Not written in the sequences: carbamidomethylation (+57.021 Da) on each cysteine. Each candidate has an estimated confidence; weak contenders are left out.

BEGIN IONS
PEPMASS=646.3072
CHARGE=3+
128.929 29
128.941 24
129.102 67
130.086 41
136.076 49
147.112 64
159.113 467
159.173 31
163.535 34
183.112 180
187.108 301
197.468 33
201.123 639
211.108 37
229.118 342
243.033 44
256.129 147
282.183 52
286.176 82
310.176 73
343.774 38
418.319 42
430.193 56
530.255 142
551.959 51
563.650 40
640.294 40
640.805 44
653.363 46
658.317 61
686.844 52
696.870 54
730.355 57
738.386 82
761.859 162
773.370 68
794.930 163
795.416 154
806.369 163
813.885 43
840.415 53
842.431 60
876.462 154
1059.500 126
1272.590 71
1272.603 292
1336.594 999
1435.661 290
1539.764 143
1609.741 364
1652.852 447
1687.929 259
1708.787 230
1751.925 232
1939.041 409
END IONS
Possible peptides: {"EVVSSVGGYSLHQM[+15.9949]QGDK": "firm"}
PTMs: oxidation on M14
Error: +0.1 ppm
Intensity explained: 58%
Explained peaks: 1336.594 y(12), 201.123 a(2), 159.113 int VS-CO, 1609.741 y(15), 229.118 b(2), 187.108 int VS, 1272.603 y(12)-CH4SO, 1435.661 y(13), 1708.787 y(16), 761.859 y(14)^2, 530.255 y(9)^2, 1059.500 y(9), 286.176 int VVS, 310.176 b(3)-H2O, 129.102 y(1)-H2O, 147.112 y(1), 658.317 y(6)-CH4SO, 430.193 y(7)^2, 136.076 immonium Y, 130.086 y(1)-NH3, 640.294 y(11)^2, 211.108 b(2)-H2O

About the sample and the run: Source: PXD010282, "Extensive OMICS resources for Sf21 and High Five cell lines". Organisms in this study: Spodoptera frugiperda and Trichoplusia ni. The sample: strain: High Five; material: cells; extract: tryptic peptides, high pH reversed-phase prefractionated; method: MaxQuant Andromeda peak list, HCD FTMS. The sample was digested using trypsin. Fragment m/z values are singly charged equivalents where a charge could be assigned, and as recorded otherwise.